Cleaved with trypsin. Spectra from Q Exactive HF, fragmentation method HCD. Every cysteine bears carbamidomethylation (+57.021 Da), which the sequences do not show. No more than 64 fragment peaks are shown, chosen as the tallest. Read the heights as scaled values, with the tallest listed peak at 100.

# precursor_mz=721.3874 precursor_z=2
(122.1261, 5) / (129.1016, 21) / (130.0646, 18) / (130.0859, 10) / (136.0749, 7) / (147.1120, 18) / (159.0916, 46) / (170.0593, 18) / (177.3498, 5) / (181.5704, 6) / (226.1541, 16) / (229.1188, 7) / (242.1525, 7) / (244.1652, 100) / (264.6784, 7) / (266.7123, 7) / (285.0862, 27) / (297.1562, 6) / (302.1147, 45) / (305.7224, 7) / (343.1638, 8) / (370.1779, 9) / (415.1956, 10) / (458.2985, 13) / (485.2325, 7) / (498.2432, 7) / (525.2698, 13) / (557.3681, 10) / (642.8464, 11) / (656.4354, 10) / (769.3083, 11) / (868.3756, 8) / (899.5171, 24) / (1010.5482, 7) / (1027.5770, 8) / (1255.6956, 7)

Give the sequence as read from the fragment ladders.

The precursor at m/z 721.3874, charge 2+, has a neutral mass of 1440.760 Da.

y ions: C-terminus first, starting mass water plus a proton (19.018):
y1 147.1120: +128.0942 = K
y2 244.1652: +97.0532 = P
y4 458.2985: +214.1333 = a gap that fits L/I + T (order open)
y5 557.3681: +99.0696 = V
y6 656.4354: +99.0673 = V
y8 899.5171: +243.0817 = a gap that fits D + Q, or E + N, or G + W (order open)
y9 1027.5770: +128.0599 = Q
y11 1255.6956: +228.1186 = a gap that fits D + L/I, or E + V (order open)
Remaining mass between the last y ion and MH+: 186.07 = W

b series, read from the N-terminus, starting from a proton (1.007):
b2 302.1147: +301.1074 = a gap that fits D + W (order open)
b3 415.1956: +113.0809 = L/I

Across the two ladders, b 302.1147 to the complement of y 1255.6956: 115.04 = D

These singly charged ions give only part of the sequence: WDLQ<gap 243.0817>VV<gap 214.1333>PK. I and L are not distinguished.

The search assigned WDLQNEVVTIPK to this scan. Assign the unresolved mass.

- NE: calculated 243.086, observed 243.0817
- TI: calculated 214.132, observed 214.1333
Peptide mass: 1440.761 Da (calculated).

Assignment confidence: secure
Labelled peaks:
m/z 147.1120: y1
m/z 244.1652: y2
m/z 458.2985: y4
m/z 557.3681: y5
m/z 656.4354: y6
m/z 899.5171: y8
m/z 1027.5770: y9
m/z 1255.6956: y11
m/z 302.1147: b2
m/z 415.1956: b3
m/z 129.1016: y1-H2O
m/z 130.0859: y1-NH3
m/z 226.1541: y2-H2O
m/z 1010.5482: y9-NH3
m/z 769.3083: b6-NH3
m/z 868.3756: b7-NH3
m/z 229.1188: internal DL
m/z 343.1638: internal NEV
m/z 485.2325: internal LQNE
m/z 159.0916: W immonium